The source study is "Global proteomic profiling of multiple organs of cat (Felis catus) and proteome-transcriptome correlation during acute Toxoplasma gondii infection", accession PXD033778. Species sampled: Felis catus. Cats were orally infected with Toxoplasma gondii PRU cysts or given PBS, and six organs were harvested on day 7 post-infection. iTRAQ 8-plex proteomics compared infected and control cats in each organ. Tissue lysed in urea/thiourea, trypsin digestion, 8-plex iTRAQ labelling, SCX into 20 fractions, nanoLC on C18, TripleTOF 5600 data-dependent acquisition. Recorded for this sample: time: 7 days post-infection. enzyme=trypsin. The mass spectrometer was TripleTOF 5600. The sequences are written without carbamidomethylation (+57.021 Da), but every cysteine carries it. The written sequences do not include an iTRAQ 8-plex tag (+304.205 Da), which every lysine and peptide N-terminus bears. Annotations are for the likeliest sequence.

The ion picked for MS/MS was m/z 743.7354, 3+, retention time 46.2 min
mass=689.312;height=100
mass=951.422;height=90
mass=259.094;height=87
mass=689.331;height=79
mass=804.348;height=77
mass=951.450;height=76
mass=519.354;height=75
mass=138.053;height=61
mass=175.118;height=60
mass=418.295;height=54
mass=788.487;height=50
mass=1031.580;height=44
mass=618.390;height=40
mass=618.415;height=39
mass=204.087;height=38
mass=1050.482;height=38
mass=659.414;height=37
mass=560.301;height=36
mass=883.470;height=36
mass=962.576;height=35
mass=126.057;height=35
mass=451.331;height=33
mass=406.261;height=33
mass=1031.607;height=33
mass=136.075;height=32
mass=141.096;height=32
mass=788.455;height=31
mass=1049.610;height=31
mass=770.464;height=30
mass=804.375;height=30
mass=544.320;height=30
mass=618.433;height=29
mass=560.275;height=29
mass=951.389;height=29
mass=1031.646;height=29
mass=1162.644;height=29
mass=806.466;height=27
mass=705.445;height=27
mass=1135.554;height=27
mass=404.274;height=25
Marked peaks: 689.312 y6; 519.354 b2; 175.118 y1; 788.487 b5-H2O; 618.415 b3; 962.576 b7; 406.261 b1; 1031.607 b8-H2O; 1049.610 b8; 560.275 y5; 1162.644 b9-H2O; 705.445 b4
Candidate peptides: {"TLVSTVGSMVFNEGEAQR": 0.90}
Modified residues: only the fixed ones
Elemental formula: C88[13C]7H157N26[15N]O32S
Theoretical neutral mass: 2228.1414 Da
Share of listed intensity explained: 31%
Bond coverage: 9 of 17
Source protein: Ribosome receptor lysine/proline rich domain-containing protein (RRBP1, A0ABI7VW53)
Observed mass: 2228.184 Da
Residues the ladder does not order: T5-G7, M9-N12, G14-Q17